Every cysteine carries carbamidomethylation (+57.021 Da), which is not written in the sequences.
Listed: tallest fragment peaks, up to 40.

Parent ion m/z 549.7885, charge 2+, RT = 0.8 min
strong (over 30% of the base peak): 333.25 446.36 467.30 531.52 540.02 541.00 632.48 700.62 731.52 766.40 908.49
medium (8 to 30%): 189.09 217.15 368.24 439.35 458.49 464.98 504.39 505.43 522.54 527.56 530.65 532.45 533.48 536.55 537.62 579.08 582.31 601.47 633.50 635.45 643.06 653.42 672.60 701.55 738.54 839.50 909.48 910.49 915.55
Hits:
#1 (pyro)-QAGQVSVIDAK, 99%
PTMs: cyclisation to pyroglutamate on the N-terminus
Calculated mass: 1097.5717 Da
Error: -8.4 ppm
Matched intensity: 39%
Cleavages seen: 4 of 10
Fragment ions: 333.25 -> y_3; 368.24 -> b_4; 439.35 -> a_5; 446.36 -> y_4; 467.30 -> b_5; 632.48 -> y_6; 633.50 -> y_6 13C; 635.45 -> b_7-H2O; 653.42 -> b_7; 731.52 -> y_7; 766.40 -> b_8

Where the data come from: The protease used was trypsin. Source instrument: LTQ Orbitrap Velos. Low-resolution MS/MS; allow 0.5 m/z on fragment masses.